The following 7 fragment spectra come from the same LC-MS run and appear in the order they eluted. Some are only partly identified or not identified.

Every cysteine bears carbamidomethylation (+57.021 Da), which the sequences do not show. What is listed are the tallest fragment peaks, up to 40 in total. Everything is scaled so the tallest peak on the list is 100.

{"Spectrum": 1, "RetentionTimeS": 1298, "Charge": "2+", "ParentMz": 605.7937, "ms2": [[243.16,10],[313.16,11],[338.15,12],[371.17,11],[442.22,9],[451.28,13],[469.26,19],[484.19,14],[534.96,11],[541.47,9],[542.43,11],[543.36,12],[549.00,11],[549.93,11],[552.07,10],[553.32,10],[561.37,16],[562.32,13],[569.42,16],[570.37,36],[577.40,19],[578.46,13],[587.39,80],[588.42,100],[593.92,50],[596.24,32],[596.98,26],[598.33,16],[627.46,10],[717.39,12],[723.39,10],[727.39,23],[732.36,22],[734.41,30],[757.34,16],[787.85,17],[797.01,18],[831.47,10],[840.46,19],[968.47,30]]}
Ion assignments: 968.47 y8 | 596.98 precursor-H2O++ | 727.39 y6 | 840.46 y7 | 598.33 y5 | 484.19 b4 | 549.00 y9++ | 371.17 b3 | 243.16 b2
Sequence: NQQLEAENEK(+8) - 0.98
Chemical formula: C42[13C]6H79N13[15N]2O21 | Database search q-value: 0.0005 | Protein match: Cell shape-determining protein MreC (mreC, A0A0H3KD55)

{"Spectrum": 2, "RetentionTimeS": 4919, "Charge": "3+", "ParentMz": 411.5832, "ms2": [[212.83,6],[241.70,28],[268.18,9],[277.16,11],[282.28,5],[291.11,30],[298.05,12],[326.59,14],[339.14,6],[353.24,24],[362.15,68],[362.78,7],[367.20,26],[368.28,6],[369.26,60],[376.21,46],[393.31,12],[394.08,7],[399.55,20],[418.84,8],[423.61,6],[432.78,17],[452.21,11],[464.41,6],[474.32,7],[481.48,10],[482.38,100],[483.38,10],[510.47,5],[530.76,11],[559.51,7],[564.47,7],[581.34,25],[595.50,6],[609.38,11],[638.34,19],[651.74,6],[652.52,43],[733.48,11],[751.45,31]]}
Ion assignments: 482.38 y4 | 369.26 y3 | 376.21 b7++ | 652.52 y6 | 751.45 b7 | 291.11 b5++ | 241.70 y4++ | 367.20 b7-H2O++ | 581.34 b5 | 638.34 b6 | 432.78 b8++ | 326.59 y6++ | 298.05 y5++ | 530.76 y9++ or b10-H2O++ | 452.21 b4 | 268.18 y2 | 559.51 y10++ | 474.32 b9-H2O++ | 595.50 y5 | 464.41 y4-H2O | 339.14 b3 | 282.28 b5-H2O++
Sequence: DGR(+10)LEGLITIK(+8) - 0.99
Chemical formula: C41[13C]12H95N9[15N]6O17 | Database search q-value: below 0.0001 | Protein match: Inosine-5'-monophosphate dehydrogenase (guaB, P65169)

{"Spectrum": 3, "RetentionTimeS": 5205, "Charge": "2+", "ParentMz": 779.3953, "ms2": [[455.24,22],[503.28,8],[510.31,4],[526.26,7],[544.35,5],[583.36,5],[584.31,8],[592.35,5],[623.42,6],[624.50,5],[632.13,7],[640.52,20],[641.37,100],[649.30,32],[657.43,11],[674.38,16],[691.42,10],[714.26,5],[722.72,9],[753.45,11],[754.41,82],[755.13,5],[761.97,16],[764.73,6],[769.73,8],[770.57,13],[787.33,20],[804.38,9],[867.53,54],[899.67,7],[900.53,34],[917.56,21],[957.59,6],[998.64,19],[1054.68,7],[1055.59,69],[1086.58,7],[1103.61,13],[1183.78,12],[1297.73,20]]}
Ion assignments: 641.37 y6 | 754.41 y7 | 1055.59 y10 | 867.53 y8 | 900.53 b8-NH3 | 649.30 y12++ | 455.24 y4 | 917.56 b8 | 640.52 y12-H2O++ | 1297.73 y12 | 998.64 y9 | 674.38 b6-NH3 | 770.57 precursor-H2O++ | 1103.61 b10 | 1183.78 y11 | 691.42 b6 | 804.38 b7 | 503.28 b4 | 584.31 y5 | 899.67 b8-H2O | 1086.58 b10-NH3 | 623.42 y6-H2O | 957.59 b9-NH3 | 592.35 y11++ | 583.36 y11-H2O++
Sequence: LFNQGMILGEGNEK(+8) - 0.99
Chemical formula: C61[13C]6H108N16[15N]2O22S | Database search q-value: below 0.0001 | Protein match: Leucine--tRNA ligase (leuS, A6QHU1)

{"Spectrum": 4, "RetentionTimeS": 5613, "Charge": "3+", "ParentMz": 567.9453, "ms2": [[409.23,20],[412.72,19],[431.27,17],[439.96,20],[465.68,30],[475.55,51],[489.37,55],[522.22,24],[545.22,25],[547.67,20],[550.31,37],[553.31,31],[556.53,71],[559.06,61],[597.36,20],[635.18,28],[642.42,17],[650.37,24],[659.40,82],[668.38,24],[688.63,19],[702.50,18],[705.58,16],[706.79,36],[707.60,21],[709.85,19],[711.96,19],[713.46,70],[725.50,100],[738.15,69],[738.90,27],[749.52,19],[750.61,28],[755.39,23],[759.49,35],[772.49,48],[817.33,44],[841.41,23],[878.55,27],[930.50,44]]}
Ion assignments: 659.40 y5 | 772.49 y6 | 930.50 b8 | 817.33 b7 | 759.49 b13++ | 465.68 b8++ | 750.61 b13-H2O++ | 545.22 y4 | 522.22 b9++ | 409.23 b7++ | 709.85 b12++ | 431.27 y3
Sequence: HTEYGNDLLNNFVR(+10) - 0.99
Chemical formula: C68[13C]6H110N18[15N]4O24 | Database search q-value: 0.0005 | Protein match: GMP synthase [glutamine-hydrolyzing] (guaA, A6QE71)

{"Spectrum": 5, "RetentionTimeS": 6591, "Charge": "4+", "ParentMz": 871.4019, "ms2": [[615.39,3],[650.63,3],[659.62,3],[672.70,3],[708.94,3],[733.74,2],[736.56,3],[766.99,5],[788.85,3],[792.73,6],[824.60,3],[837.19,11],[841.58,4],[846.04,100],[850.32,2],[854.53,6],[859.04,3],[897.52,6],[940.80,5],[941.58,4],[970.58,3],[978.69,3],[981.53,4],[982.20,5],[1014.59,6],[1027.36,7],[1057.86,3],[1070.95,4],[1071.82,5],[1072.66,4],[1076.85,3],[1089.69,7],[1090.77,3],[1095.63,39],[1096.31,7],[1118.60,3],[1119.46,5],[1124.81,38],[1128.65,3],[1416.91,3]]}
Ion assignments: 846.04 b17++ | 1070.95 y18++
Sequence: ISGGGAVYHDTGNLNFSFITDDDGNSFHNFQK(+8) - 0.60

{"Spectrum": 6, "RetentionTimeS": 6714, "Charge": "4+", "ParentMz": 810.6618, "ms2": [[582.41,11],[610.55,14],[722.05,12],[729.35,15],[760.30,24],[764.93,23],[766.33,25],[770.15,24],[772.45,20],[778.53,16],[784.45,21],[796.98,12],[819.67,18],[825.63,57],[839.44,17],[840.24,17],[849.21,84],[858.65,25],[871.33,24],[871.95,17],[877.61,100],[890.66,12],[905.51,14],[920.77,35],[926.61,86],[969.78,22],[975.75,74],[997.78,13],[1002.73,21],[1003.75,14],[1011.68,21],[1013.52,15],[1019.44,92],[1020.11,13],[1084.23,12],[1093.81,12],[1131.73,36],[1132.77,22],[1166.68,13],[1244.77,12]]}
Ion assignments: 877.61 y25+++ | 1019.44 y28+++ or b29+++ | 926.61 y26+++ | 849.21 y16++ | 975.75 y27+++ | 825.63 y7 or y23+++ | 1131.73 y21++ | 766.33 b7 | 858.65 y24+++ | 770.15 y14++ | 772.45 b14++ | 905.51 y17++
Sequence: AIMFFGVPNSK(+8)DDIGTGAYIHDGVIQQATR(+10) - 0.90
Chemical formula: C131[13C]12H221N33[15N]6O44S | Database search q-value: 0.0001

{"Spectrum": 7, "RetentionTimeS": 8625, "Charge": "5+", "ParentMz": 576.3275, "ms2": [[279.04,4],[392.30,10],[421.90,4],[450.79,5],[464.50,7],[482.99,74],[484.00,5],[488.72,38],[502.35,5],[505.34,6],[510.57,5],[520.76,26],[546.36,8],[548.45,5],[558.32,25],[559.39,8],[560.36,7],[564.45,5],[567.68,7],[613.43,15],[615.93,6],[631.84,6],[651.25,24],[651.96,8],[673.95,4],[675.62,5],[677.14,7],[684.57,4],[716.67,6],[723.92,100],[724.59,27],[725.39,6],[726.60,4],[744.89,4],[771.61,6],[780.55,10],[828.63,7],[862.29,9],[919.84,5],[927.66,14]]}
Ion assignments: 723.92 y13++ | 482.99 y13+++ | 520.76 y14+++ or b10++ | 651.25 y17+++ | 613.43 y16+++ | 927.66 b9 | 780.55 y14++ | 862.29 y15++
Sequence: GVQLMLDAVIDYLPSPLDVK(+8)PIIGHR(+10) - 0.90
Chemical formula: C119[13C]12H215N27[15N]6O36S | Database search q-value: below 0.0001 | Protein match: Elongation factor G (fusA, A6QEJ9)

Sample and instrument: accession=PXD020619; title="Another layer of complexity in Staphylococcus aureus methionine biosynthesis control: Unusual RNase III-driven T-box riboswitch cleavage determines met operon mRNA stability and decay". Sample from Staphylococcus aureus subsp. aureus str. Newman. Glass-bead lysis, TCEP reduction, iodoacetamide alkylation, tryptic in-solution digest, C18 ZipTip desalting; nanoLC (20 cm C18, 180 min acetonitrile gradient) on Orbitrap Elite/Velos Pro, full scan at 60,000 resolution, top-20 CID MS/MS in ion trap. Enzyme: trypsin. Peptide fragmentation: CID. Fragment m/z values are accurate only to about 0.5.